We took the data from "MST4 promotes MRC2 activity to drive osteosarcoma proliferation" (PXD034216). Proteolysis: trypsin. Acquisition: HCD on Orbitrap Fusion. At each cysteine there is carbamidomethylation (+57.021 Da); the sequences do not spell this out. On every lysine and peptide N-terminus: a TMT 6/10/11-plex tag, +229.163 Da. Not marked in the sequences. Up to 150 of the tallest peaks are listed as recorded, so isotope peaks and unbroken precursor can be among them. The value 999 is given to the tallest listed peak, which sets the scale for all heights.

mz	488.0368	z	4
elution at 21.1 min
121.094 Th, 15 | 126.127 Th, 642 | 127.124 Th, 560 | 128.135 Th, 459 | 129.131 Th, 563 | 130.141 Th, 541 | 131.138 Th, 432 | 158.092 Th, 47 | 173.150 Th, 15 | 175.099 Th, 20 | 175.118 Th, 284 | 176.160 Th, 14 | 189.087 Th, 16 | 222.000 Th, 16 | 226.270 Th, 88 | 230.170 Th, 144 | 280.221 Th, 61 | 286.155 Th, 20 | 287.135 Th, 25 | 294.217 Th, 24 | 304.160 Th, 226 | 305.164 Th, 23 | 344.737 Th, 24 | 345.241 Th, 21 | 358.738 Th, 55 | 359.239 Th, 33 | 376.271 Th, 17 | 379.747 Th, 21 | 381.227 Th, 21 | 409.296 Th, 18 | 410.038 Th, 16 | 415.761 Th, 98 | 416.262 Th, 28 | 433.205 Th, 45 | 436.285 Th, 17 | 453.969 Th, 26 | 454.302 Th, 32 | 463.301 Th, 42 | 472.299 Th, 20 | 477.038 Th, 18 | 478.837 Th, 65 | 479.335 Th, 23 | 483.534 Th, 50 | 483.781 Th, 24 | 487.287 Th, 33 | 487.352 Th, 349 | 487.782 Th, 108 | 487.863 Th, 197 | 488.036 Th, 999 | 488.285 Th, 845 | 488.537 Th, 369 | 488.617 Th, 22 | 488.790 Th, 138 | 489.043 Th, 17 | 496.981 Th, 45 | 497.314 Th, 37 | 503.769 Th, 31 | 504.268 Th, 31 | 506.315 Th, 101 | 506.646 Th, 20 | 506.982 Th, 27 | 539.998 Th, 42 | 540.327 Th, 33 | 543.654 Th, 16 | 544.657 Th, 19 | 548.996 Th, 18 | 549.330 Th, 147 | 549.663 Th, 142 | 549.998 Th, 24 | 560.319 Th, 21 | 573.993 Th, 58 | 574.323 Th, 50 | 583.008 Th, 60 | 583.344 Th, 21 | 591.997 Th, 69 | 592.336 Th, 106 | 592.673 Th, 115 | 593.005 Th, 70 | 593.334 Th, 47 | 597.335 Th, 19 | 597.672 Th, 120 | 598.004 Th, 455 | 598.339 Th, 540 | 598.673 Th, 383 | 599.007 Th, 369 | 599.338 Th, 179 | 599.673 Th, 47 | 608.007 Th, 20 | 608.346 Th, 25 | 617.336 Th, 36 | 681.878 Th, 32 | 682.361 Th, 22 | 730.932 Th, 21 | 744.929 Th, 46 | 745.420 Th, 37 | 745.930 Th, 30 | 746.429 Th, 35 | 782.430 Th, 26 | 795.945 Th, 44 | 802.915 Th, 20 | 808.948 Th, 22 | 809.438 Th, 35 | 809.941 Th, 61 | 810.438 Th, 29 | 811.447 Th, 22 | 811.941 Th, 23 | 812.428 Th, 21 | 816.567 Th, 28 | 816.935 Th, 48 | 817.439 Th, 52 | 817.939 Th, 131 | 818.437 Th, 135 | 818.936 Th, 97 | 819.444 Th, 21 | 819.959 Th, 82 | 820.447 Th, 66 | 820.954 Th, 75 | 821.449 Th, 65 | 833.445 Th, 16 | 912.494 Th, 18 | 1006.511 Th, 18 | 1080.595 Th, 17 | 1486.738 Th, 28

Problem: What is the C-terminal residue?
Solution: R (arginine).

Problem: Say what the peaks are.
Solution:
reporter ion: 126.13
reporter ion: 127.12
reporter ion: 128.14
reporter ion: 129.13
reporter ion: 130.14
reporter ion: 131.14
y1-NH3: 158.09
y1: 175.12
whole tag: 230.17
y2-H2O: 286.16
y2-NH3: 287.14
b1(2+): 294.22
y2: 304.16
y2 isotope: 305.16
b2(2+): 358.74
b2(2+) isotope: 359.24
b3(2+): 415.76
b3(2+) isotope: 416.26
y3: 433.21
b6(3+): 463.30
b4(2+): 472.30
prec-H2O(4+): 483.53
prec-NH3(4+): 483.78
prec(4+): 488.04
prec(4+) isotope: 488.29
prec(4+) 2nd isotope: 488.54
prec(4+) 3rd isotope: 488.79
y6(2+): 503.77
y6(2+) isotope: 504.27
b7(3+): 506.32
b7(3+) isotope: 506.65
b7(3+) 2nd isotope: 506.98
b8(3+): 549.33
b8(3+) isotope: 549.66
b8(3+) 2nd isotope: 550.00
y7(2+): 560.32
b9(3+): 592.34
b9(3+) isotope: 592.67
b9(3+) 2nd isotope: 593.01
b9(3+) 3rd isotope: 593.33
y8(2+): 617.34

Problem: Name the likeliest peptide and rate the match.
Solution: KENISKEEER (almost certain)

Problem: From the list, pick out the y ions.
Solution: y1, y2, y3, y6, y7 and y8.

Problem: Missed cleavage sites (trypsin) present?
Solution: 2: after K1 and K6.

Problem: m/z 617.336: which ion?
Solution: It is y8(2+) at m/z 617.336: the last 8 residues (NISKEEER), charge 2+.